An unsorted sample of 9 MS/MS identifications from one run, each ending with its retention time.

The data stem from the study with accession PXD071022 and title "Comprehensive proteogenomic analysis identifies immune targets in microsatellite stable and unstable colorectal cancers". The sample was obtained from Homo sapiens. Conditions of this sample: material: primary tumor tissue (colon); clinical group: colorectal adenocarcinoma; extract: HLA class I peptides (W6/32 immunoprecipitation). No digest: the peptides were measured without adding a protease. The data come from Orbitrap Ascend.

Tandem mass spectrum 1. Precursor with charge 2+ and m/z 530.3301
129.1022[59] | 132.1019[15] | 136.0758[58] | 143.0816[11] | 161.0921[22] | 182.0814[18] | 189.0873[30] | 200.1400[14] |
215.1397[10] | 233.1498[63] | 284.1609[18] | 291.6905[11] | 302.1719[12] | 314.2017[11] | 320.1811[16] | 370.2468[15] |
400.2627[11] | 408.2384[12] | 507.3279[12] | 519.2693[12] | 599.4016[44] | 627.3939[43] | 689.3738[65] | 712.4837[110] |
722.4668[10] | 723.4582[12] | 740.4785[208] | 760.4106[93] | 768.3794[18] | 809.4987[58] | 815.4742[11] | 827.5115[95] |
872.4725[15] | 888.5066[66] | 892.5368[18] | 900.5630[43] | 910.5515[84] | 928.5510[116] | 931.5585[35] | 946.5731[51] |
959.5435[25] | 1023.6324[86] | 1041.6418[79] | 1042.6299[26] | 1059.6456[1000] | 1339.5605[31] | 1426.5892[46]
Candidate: KTRQIISTI
Posterior probability: 99%
Peak labels:
129.1022[59] (unassigned) | 132.1019[15] (y1) | 136.0758[58] (unassigned) | 143.0816[11] (unassigned) | 161.0921[22] (unassigned) | 182.0814[18] (unassigned) | 189.0873[30] (unassigned) | 200.1400[14] (unassigned) |
215.1397[10] (y2-H2O) | 233.1498[63] (y2) | 284.1609[18] (unassigned) | 291.6905[11] (unassigned) | 302.1719[12] (y3-H2O) | 314.2017[11] (b5++) | 320.1811[16] (y3) | 370.2468[15] (unassigned) |
400.2627[11] (unassigned) | 408.2384[12] (unassigned) | 507.3279[12] (unassigned) | 519.2693[12] (unassigned) | 599.4016[44] (a5) | 627.3939[43] (b5) | 689.3738[65] (unassigned) | 712.4837[110] (a6) |
722.4668[10] (b6-H2O) | 723.4582[12] (b6-NH3) | 740.4785[208] (b6) | 760.4106[93] (unassigned) | 768.3794[18] (unassigned) | 809.4987[58] (b7-H2O) | 815.4742[11] (unassigned) | 827.5115[95] (b7) |
872.4725[15] (unassigned) | 888.5066[66] (unassigned) | 892.5368[18] (unassigned) | 900.5630[43] (a8) | 910.5515[84] (b8-H2O) | 928.5510[116] (b8) | 931.5585[35] (y8) | 946.5731[51] (unassigned) |
959.5435[25] (unassigned) | 1023.6324[86] (unassigned) | 1041.6418[79] (unassigned) | 1042.6299[26] (unassigned) | 1059.6456[1000] (precursor) | 1339.5605[31] (unassigned) | 1426.5892[46] (unassigned)
Recorded at 45.8 min

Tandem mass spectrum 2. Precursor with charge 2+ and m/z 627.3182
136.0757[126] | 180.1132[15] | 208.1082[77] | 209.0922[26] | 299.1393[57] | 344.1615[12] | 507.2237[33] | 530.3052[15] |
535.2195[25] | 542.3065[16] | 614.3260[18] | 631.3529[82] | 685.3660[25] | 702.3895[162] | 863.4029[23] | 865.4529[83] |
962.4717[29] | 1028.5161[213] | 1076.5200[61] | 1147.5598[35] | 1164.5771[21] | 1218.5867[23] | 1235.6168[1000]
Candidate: QPYYATRVNAA
Posterior probability: 99%
Peak labels:
136.0757[126] (Imm-Y) | 180.1132[15] (unassigned) | 208.1082[77] (b2-H2O) | 209.0922[26] (b2-NH3) | 299.1393[57] (unassigned) | 344.1615[12] (unassigned) | 507.2237[33] (unassigned) | 530.3052[15] (y5) |
535.2195[25] (b4-NH3) | 542.3065[16] (unassigned) | 614.3260[18] (y6-NH3) | 631.3529[82] (y6) | 685.3660[25] (y7-NH3) | 702.3895[162] (y7) | 863.4029[23] (b7-NH3) | 865.4529[83] (y8) |
962.4717[29] (b8-NH3) | 1028.5161[213] (y9) | 1076.5200[61] (b9-NH3) | 1147.5598[35] (b10-NH3) | 1164.5771[21] (b10) | 1218.5867[23] (unassigned) | 1235.6168[1000] (unassigned)
Recorded at 42.2 min

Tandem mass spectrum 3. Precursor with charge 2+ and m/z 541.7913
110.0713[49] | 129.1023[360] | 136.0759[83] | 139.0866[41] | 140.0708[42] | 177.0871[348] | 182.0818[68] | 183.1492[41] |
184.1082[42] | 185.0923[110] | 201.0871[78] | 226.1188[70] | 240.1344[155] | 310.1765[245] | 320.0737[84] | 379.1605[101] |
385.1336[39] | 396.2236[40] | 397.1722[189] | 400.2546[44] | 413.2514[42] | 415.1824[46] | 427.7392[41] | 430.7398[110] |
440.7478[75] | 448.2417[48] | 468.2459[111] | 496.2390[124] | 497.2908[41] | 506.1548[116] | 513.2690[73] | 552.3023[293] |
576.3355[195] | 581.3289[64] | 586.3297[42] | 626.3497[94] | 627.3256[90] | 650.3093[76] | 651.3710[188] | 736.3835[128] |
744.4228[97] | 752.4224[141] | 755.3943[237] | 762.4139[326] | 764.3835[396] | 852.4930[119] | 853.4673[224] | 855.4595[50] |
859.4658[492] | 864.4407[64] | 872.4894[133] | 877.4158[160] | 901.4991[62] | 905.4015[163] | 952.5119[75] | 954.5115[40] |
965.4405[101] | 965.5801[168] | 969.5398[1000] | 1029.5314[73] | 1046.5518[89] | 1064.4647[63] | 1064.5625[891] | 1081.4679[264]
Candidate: QTTTVLEKY
Posterior probability: 99%
Peak labels:
110.0713[49] (unassigned) | 129.1023[360] (unassigned) | 136.0759[83] (Imm-Y) | 139.0866[41] (unassigned) | 140.0708[42] (unassigned) | 177.0871[348] (unassigned) | 182.0818[68] (y1) | 183.1492[41] (unassigned) |
184.1082[42] (unassigned) | 185.0923[110] (unassigned) | 201.0871[78] (unassigned) | 226.1188[70] (unassigned) | 240.1344[155] (unassigned) | 310.1765[245] (y2) | 320.0737[84] (unassigned) | 379.1605[101] (unassigned) |
385.1336[39] (unassigned) | 396.2236[40] (unassigned) | 397.1722[189] (unassigned) | 400.2546[44] (unassigned) | 413.2514[42] (unassigned) | 415.1824[46] (b4-NH3) | 427.7392[41] (unassigned) | 430.7398[110] (unassigned) |
440.7478[75] (unassigned) | 448.2417[48] (unassigned) | 468.2459[111] (unassigned) | 496.2390[124] (unassigned) | 497.2908[41] (unassigned) | 506.1548[116] (unassigned) | 513.2690[73] (b5-H2O) | 552.3023[293] (y4) |
576.3355[195] (unassigned) | 581.3289[64] (unassigned) | 586.3297[42] (unassigned) | 626.3497[94] (b6-H2O) | 627.3256[90] (unassigned) | 650.3093[76] (unassigned) | 651.3710[188] (y5) | 736.3835[128] (unassigned) |
744.4228[97] (unassigned) | 752.4224[141] (y6) | 755.3943[237] (b7-H2O) | 762.4139[326] (unassigned) | 764.3835[396] (unassigned) | 852.4930[119] (unassigned) | 853.4673[224] (y7) | 855.4595[50] (unassigned) |
859.4658[492] (unassigned) | 864.4407[64] (unassigned) | 872.4894[133] (unassigned) | 877.4158[160] (unassigned) | 901.4991[62] (b8) | 905.4015[163] (unassigned) | 952.5119[75] (unassigned) | 954.5115[40] (y8) |
965.4405[101] (unassigned) | 965.5801[168] (unassigned) | 969.5398[1000] (unassigned) | 1029.5314[73] (unassigned) | 1046.5518[89] (unassigned) | 1064.4647[63] (unassigned) | 1064.5625[891] (unassigned) | 1081.4679[264] (unassigned)
Recorded at 47.9 min

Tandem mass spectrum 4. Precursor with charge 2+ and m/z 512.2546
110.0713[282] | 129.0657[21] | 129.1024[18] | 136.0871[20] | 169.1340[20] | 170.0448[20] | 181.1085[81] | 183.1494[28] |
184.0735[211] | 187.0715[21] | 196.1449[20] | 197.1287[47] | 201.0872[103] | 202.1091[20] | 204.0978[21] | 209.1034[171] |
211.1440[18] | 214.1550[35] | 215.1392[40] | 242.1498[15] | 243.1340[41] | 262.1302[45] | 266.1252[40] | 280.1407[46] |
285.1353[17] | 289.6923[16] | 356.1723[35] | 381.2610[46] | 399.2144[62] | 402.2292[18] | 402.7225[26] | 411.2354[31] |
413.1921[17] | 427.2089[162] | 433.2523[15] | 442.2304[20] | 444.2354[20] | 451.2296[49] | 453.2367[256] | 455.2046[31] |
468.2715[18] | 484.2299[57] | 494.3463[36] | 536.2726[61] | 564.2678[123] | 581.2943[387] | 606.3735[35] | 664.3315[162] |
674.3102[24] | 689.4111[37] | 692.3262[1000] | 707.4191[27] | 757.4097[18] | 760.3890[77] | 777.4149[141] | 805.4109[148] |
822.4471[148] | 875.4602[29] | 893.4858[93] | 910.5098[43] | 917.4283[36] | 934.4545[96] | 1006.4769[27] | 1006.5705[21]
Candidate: HAAFHQIEA
Posterior probability: 99%
Peak labels:
110.0713[282] (Imm-H) | 129.0657[21] (unassigned) | 129.1024[18] (unassigned) | 136.0871[20] (unassigned) | 169.1340[20] (unassigned) | 170.0448[20] (unassigned) | 181.1085[81] (a2) | 183.1494[28] (unassigned) |
184.0735[211] (unassigned) | 187.0715[21] (unassigned) | 196.1449[20] (unassigned) | 197.1287[47] (unassigned) | 201.0872[103] (y2-H2O) | 202.1091[20] (unassigned) | 204.0978[21] (unassigned) | 209.1034[171] (b2) |
211.1440[18] (unassigned) | 214.1550[35] (int. QI-CO) | 215.1392[40] (int. IE-CO) | 242.1498[15] (int. QI) | 243.1340[41] (int. IE) | 262.1302[45] (b3-H2O) | 266.1252[40] (int. HQ) | 280.1407[46] (b3) |
285.1353[17] (int. FH) | 289.6923[16] (unassigned) | 356.1723[35] (int. AFH) | 381.2610[46] (unassigned) | 399.2144[62] (a4) | 402.2292[18] (unassigned) | 402.7225[26] (unassigned) | 411.2354[31] (unassigned) |
413.1921[17] (int. FHQ) | 427.2089[162] (b4) | 433.2523[15] (unassigned) | 442.2304[20] (y4-H2O) | 444.2354[20] (unassigned) | 451.2296[49] (unassigned) | 453.2367[256] (unassigned) | 455.2046[31] (unassigned) |
468.2715[18] (unassigned) | 484.2299[57] (int. AFHQ) | 494.3463[36] (unassigned) | 536.2726[61] (a5) | 564.2678[123] (b5) | 581.2943[387] (unassigned) | 606.3735[35] (unassigned) | 664.3315[162] (a6) |
674.3102[24] (b6-H2O) | 689.4111[37] (unassigned) | 692.3262[1000] (b6) | 707.4191[27] (unassigned) | 757.4097[18] (unassigned) | 760.3890[77] (unassigned) | 777.4149[141] (a7) | 805.4109[148] (b7) |
822.4471[148] (unassigned) | 875.4602[29] (unassigned) | 893.4858[93] (unassigned) | 910.5098[43] (unassigned) | 917.4283[36] (b8-NH3) | 934.4545[96] (b8) | 1006.4769[27] (unassigned) | 1006.5705[21] (unassigned)
Recorded at 34.4 min

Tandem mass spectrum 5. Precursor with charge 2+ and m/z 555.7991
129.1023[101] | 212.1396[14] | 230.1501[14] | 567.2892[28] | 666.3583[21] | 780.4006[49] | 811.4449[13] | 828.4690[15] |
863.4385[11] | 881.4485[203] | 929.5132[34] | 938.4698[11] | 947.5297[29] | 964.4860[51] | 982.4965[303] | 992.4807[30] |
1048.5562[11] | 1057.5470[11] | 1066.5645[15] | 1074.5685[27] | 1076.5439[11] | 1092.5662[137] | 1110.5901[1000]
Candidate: KTTNVRQTY
Posterior probability: 99%
Peak labels:
129.1023[101] (unassigned) | 212.1396[14] (b2-H2O) | 230.1501[14] (b2) | 567.2892[28] (y4) | 666.3583[21] (y5) | 780.4006[49] (y6) | 811.4449[13] (b7-NH3) | 828.4690[15] (b7) |
863.4385[11] (y7-H2O) | 881.4485[203] (y7) | 929.5132[34] (b8) | 938.4698[11] (unassigned) | 947.5297[29] (unassigned) | 964.4860[51] (y8-H2O) | 982.4965[303] (y8) | 992.4807[30] (unassigned) |
1048.5562[11] (unassigned) | 1057.5470[11] (unassigned) | 1066.5645[15] (unassigned) | 1074.5685[27] (unassigned) | 1076.5439[11] (unassigned) | 1092.5662[137] (unassigned) | 1110.5901[1000] (precursor)
Recorded at 16.0 min

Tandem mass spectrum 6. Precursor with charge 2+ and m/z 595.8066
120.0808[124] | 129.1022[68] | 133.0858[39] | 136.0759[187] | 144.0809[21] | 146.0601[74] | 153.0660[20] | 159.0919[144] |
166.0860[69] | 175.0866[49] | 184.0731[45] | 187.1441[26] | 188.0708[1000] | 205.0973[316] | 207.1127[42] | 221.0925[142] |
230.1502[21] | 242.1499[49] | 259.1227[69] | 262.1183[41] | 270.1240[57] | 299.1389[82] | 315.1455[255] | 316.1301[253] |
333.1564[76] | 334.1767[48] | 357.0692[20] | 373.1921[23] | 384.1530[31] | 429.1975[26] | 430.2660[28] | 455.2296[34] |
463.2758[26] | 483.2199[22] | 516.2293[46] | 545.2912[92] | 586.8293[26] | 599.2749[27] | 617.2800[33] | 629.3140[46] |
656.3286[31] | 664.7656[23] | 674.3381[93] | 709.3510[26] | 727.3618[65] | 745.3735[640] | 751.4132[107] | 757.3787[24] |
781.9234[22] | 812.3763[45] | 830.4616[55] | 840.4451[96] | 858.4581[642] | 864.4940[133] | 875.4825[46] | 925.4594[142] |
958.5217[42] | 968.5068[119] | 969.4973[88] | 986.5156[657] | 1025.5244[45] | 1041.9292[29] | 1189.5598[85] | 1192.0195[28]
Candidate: KTSLDEALQW
Posterior probability: 99%
Peak labels:
120.0808[124] (unassigned) | 129.1022[68] (unassigned) | 133.0858[39] (unassigned) | 136.0759[187] (unassigned) | 144.0809[21] (unassigned) | 146.0601[74] (unassigned) | 153.0660[20] (unassigned) | 159.0919[144] (Imm-W) |
166.0860[69] (unassigned) | 175.0866[49] (unassigned) | 184.0731[45] (unassigned) | 187.1441[26] (unassigned) | 188.0708[1000] (unassigned) | 205.0973[316] (y1) | 207.1127[42] (unassigned) | 221.0925[142] (unassigned) |
230.1502[21] (b2) | 242.1499[49] (int. LQ) | 259.1227[69] (unassigned) | 262.1183[41] (unassigned) | 270.1240[57] (unassigned) | 299.1389[82] (unassigned) | 315.1455[255] (y2-H2O) | 316.1301[253] (y2-NH3) |
333.1564[76] (y2) | 334.1767[48] (unassigned) | 357.0692[20] (unassigned) | 373.1921[23] (b7++) | 384.1530[31] (unassigned) | 429.1975[26] (int. LDEA) | 430.2660[28] (b4) | 455.2296[34] (unassigned) |
463.2758[26] (unassigned) | 483.2199[22] (unassigned) | 516.2293[46] (unassigned) | 545.2912[92] (b5) | 586.8293[26] (unassigned) | 599.2749[27] (unassigned) | 617.2800[33] (unassigned) | 629.3140[46] (unassigned) |
656.3286[31] (b6-H2O) | 664.7656[23] (unassigned) | 674.3381[93] (b6) | 709.3510[26] (unassigned) | 727.3618[65] (b7-H2O) | 745.3735[640] (b7) | 751.4132[107] (unassigned) | 757.3787[24] (unassigned) |
781.9234[22] (unassigned) | 812.3763[45] (unassigned) | 830.4616[55] (a8) | 840.4451[96] (b8-H2O) | 858.4581[642] (b8) | 864.4940[133] (unassigned) | 875.4825[46] (unassigned) | 925.4594[142] (unassigned) |
958.5217[42] (a9) | 968.5068[119] (b9-H2O) | 969.4973[88] (b9-NH3) | 986.5156[657] (b9) | 1025.5244[45] (unassigned) | 1041.9292[29] (unassigned) | 1189.5598[85] (unassigned) | 1192.0195[28] (unassigned)
Recorded at 87.7 min

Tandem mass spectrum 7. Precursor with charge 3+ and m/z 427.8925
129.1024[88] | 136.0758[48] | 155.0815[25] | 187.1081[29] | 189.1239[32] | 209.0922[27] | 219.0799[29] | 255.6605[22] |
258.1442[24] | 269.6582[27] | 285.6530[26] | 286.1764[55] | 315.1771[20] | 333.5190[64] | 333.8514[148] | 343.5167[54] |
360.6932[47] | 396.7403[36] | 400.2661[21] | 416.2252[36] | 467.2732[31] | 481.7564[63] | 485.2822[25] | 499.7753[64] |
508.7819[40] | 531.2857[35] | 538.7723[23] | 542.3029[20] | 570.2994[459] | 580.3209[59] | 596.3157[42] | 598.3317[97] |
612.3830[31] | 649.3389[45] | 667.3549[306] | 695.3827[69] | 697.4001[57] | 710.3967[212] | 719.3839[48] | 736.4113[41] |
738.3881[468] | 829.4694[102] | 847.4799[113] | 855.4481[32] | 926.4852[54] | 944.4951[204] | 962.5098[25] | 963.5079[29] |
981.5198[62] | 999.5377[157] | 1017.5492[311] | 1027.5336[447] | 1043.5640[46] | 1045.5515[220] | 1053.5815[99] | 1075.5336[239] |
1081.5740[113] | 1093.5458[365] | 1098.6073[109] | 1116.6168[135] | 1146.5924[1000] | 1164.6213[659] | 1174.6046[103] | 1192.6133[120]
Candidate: EARKAYKDMVA
Posterior probability: 99%
Peak labels:
129.1024[88] (unassigned) | 136.0758[48] (Imm-Y) | 155.0815[25] (unassigned) | 187.1081[29] (unassigned) | 189.1239[32] (y2) | 209.0922[27] (unassigned) | 219.0799[29] (unassigned) | 255.6605[22] (unassigned) |
258.1442[24] (unassigned) | 269.6582[27] (b5-H2O++) | 285.6530[26] (unassigned) | 286.1764[55] (unassigned) | 315.1771[20] (unassigned) | 333.5190[64] (unassigned) | 333.8514[148] (unassigned) | 343.5167[54] (unassigned) |
360.6932[47] (unassigned) | 396.7403[36] (unassigned) | 400.2661[21] (unassigned) | 416.2252[36] (unassigned) | 467.2732[31] (b4-H2O) | 481.7564[63] (b8++) | 485.2822[25] (b4) | 499.7753[64] (unassigned) |
508.7819[40] (unassigned) | 531.2857[35] (unassigned) | 538.7723[23] (unassigned) | 542.3029[20] (unassigned) | 570.2994[459] (unassigned) | 580.3209[59] (unassigned) | 596.3157[42] (unassigned) | 598.3317[97] (unassigned) |
612.3830[31] (unassigned) | 649.3389[45] (unassigned) | 667.3549[306] (unassigned) | 695.3827[69] (unassigned) | 697.4001[57] (unassigned) | 710.3967[212] (unassigned) | 719.3839[48] (b6) | 736.4113[41] (unassigned) |
738.3881[468] (unassigned) | 829.4694[102] (b7-H2O) | 847.4799[113] (b7) | 855.4481[32] (unassigned) | 926.4852[54] (unassigned) | 944.4951[204] (b8-H2O) | 962.5098[25] (b8) | 963.5079[29] (b8 isotope) |
981.5198[62] (unassigned) | 999.5377[157] (unassigned) | 1017.5492[311] (unassigned) | 1027.5336[447] (unassigned) | 1043.5640[46] (unassigned) | 1045.5515[220] (unassigned) | 1053.5815[99] (unassigned) | 1075.5336[239] (b9-H2O) |
1081.5740[113] (y9) | 1093.5458[365] (b9) | 1098.6073[109] (unassigned) | 1116.6168[135] (unassigned) | 1146.5924[1000] (unassigned) | 1164.6213[659] (a10) | 1174.6046[103] (b10-H2O) | 1192.6133[120] (b10)
Recorded at 26.3 min

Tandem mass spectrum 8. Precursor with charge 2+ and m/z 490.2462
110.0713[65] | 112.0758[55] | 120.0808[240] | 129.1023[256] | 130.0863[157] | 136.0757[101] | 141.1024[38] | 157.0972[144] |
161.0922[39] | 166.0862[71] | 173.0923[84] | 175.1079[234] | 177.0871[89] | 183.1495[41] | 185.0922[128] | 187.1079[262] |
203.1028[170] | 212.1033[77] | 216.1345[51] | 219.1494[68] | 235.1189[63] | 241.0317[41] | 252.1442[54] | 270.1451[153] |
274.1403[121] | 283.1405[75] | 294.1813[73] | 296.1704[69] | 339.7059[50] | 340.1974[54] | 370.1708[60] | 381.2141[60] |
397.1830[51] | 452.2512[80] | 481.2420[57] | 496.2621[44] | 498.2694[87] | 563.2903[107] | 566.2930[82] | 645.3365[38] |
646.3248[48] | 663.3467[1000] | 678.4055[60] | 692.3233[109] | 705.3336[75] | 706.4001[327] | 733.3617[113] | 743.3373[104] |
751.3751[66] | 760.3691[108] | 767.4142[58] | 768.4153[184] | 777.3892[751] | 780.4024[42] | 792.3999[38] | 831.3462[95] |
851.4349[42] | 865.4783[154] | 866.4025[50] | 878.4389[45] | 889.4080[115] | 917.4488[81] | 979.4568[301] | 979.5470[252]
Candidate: TTNPNASKF
Posterior probability: 99%
Peak labels:
110.0713[65] (unassigned) | 112.0758[55] (unassigned) | 120.0808[240] (Imm-F) | 129.1023[256] (unassigned) | 130.0863[157] (unassigned) | 136.0757[101] (unassigned) | 141.1024[38] (unassigned) | 157.0972[144] (unassigned) |
161.0922[39] (unassigned) | 166.0862[71] (y1) | 173.0923[84] (unassigned) | 175.1079[234] (a2) | 177.0871[89] (unassigned) | 183.1495[41] (unassigned) | 185.0922[128] (b2-H2O) | 187.1079[262] (unassigned) |
203.1028[170] (b2) | 212.1033[77] (unassigned) | 216.1345[51] (unassigned) | 219.1494[68] (unassigned) | 235.1189[63] (unassigned) | 241.0317[41] (unassigned) | 252.1442[54] (unassigned) | 270.1451[153] (unassigned) |
274.1403[121] (unassigned) | 283.1405[75] (int. PNA) | 294.1813[73] (y2) | 296.1704[69] (unassigned) | 339.7059[50] (unassigned) | 340.1974[54] (unassigned) | 370.1708[60] (int. PNAS) | 381.2141[60] (y3) |
397.1830[51] (int. NPNA) | 452.2512[80] (y4) | 481.2420[57] (precursor-H2O++) | 496.2621[44] (unassigned) | 498.2694[87] (int. PNASK) | 563.2903[107] (unassigned) | 566.2930[82] (y5) | 645.3365[38] (y6-H2O) |
646.3248[48] (y6-NH3) | 663.3467[1000] (y6) | 678.4055[60] (unassigned) | 692.3233[109] (unassigned) | 705.3336[75] (unassigned) | 706.4001[327] (unassigned) | 733.3617[113] (unassigned) | 743.3373[104] (unassigned) |
751.3751[66] (unassigned) | 760.3691[108] (y7-NH3) | 767.4142[58] (unassigned) | 768.4153[184] (unassigned) | 777.3892[751] (y7) | 780.4024[42] (unassigned) | 792.3999[38] (unassigned) | 831.3462[95] (unassigned) |
851.4349[42] (unassigned) | 865.4783[154] (unassigned) | 866.4025[50] (unassigned) | 878.4389[45] (y8) | 889.4080[115] (unassigned) | 917.4488[81] (unassigned) | 979.4568[301] (unassigned) | 979.5470[252] (unassigned)
Recorded at 26.3 min

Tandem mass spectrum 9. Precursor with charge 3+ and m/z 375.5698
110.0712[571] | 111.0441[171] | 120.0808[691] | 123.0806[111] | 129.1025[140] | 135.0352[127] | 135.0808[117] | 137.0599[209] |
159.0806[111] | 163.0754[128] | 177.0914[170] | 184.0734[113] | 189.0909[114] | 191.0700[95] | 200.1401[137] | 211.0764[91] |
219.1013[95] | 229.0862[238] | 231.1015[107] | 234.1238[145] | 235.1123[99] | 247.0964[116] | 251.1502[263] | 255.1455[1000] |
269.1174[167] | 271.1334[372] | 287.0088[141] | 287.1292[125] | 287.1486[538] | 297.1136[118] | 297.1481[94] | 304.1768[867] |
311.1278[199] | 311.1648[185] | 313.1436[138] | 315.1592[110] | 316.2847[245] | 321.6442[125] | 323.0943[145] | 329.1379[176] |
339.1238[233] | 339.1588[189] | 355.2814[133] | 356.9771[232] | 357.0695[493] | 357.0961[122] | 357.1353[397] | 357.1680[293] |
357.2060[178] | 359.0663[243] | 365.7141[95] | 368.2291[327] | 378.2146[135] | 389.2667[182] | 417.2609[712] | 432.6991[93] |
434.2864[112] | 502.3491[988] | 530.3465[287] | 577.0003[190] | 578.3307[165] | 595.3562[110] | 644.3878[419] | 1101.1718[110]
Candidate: FRLINIIHV
Posterior probability: 99%
Peak labels:
110.0712[571] (Imm-H) | 111.0441[171] (unassigned) | 120.0808[691] (Imm-F) | 123.0806[111] (unassigned) | 129.1025[140] (unassigned) | 135.0352[127] (unassigned) | 135.0808[117] (unassigned) | 137.0599[209] (unassigned) |
159.0806[111] (unassigned) | 163.0754[128] (unassigned) | 177.0914[170] (unassigned) | 184.0734[113] (unassigned) | 189.0909[114] (unassigned) | 191.0700[95] (unassigned) | 200.1401[137] (unassigned) | 211.0764[91] (unassigned) |
219.1013[95] (unassigned) | 229.0862[238] (unassigned) | 231.1015[107] (unassigned) | 234.1238[145] (unassigned) | 235.1123[99] (unassigned) | 247.0964[116] (unassigned) | 251.1502[263] (unassigned) | 255.1455[1000] (y2) |
269.1174[167] (unassigned) | 271.1334[372] (unassigned) | 287.0088[141] (unassigned) | 287.1292[125] (unassigned) | 287.1486[538] (b2-NH3) | 297.1136[118] (unassigned) | 297.1481[94] (unassigned) | 304.1768[867] (b2) |
311.1278[199] (unassigned) | 311.1648[185] (unassigned) | 313.1436[138] (unassigned) | 315.1592[110] (unassigned) | 316.2847[245] (unassigned) | 321.6442[125] (unassigned) | 323.0943[145] (unassigned) | 329.1379[176] (unassigned) |
339.1238[233] (unassigned) | 339.1588[189] (unassigned) | 355.2814[133] (unassigned) | 356.9771[232] (unassigned) | 357.0695[493] (unassigned) | 357.0961[122] (unassigned) | 357.1353[397] (unassigned) | 357.1680[293] (unassigned) |
357.2060[178] (unassigned) | 359.0663[243] (unassigned) | 365.7141[95] (unassigned) | 368.2291[327] (y3) | 378.2146[135] (unassigned) | 389.2667[182] (a3) | 417.2609[712] (b3) | 432.6991[93] (unassigned) |
434.2864[112] (unassigned) | 502.3491[988] (a4) | 530.3465[287] (b4) | 577.0003[190] (unassigned) | 578.3307[165] (y5-NH3) | 595.3562[110] (y5) | 644.3878[419] (b5) | 1101.1718[110] (unassigned)
Recorded at 103.0 min